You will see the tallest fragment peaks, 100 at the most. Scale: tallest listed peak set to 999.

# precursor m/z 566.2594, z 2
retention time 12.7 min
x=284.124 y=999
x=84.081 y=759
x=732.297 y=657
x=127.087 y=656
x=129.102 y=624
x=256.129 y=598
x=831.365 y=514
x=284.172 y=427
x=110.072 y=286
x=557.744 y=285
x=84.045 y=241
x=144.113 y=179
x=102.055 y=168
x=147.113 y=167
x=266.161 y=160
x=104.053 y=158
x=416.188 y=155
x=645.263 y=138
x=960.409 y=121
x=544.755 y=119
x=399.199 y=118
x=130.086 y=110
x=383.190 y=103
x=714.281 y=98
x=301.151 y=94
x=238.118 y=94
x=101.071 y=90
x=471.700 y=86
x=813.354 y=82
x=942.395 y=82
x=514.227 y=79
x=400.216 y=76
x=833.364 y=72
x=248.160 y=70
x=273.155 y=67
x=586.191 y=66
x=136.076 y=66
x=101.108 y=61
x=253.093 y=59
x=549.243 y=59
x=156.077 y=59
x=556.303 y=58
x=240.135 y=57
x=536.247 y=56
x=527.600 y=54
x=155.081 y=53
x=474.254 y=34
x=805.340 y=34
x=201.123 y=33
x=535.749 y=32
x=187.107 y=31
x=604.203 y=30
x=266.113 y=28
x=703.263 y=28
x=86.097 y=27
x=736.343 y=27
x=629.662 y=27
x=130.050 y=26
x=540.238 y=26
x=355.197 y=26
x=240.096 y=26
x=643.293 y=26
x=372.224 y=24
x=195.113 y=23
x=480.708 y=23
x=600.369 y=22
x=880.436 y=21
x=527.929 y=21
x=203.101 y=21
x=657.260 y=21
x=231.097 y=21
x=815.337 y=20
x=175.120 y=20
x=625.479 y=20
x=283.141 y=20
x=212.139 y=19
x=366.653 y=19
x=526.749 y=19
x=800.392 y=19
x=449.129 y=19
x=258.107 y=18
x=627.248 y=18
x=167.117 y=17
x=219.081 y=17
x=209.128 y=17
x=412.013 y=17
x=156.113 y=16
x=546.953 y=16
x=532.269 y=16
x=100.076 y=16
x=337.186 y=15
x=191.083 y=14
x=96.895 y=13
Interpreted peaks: y1 +K 147.113 | y2 +H 284.172 | y3 +D 399.199 | y4 +D 514.227 | y5 +M 645.263 | y6 +S 732.297 | y6 2+ 366.653 | y7 +V 831.365 | y7 2+ 416.188 | y8 +E 960.409 | y8 2+ 480.708 | b2 +(carb)-KE 301.151 | b3 +V 400.216 | y1-H2O 129.102 | y1-NH3 130.086 | y2-H2O 266.161 | y6-H2O 714.281 | y7-H2O 813.354 | y8-H2O 942.395 | y8-H2O 2+ 471.700 | b2-H2O 283.141 | b2-NH3 284.124 | b3-NH3 383.190 | a1 144.113 | a2 273.155 | a3 372.224 | p-NH3 2+ 557.744 | internal-VS 187.107 | internal-SM-CO 191.083 | internal-SM 219.081 | internal-DH 253.093 | immonium E-H2O 84.045 | immonium K-NH3 84.081 | immonium K 101.108 | immonium E 102.055 | immonium M 104.053 | immonium H 110.072
Likeliest peptide: (carb)-KEVSMDDHK
Probability: 0.99
Elemental formula: C45H74N14O18S
Precursor error: +1.4 ppm
Intensity explained: 70%
Protein: Sodium/potassium-transporting ATPase subunit alpha-1 (ATP1A1, P05023)
Taxon: Homo sapiens

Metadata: The sample derives from Homo sapiens. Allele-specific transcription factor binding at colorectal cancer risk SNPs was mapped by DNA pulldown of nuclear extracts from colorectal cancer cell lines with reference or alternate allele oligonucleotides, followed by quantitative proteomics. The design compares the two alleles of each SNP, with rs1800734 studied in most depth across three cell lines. Sample details: strain: LoVo. Digestion: trypsin. Dissociation method: HCD.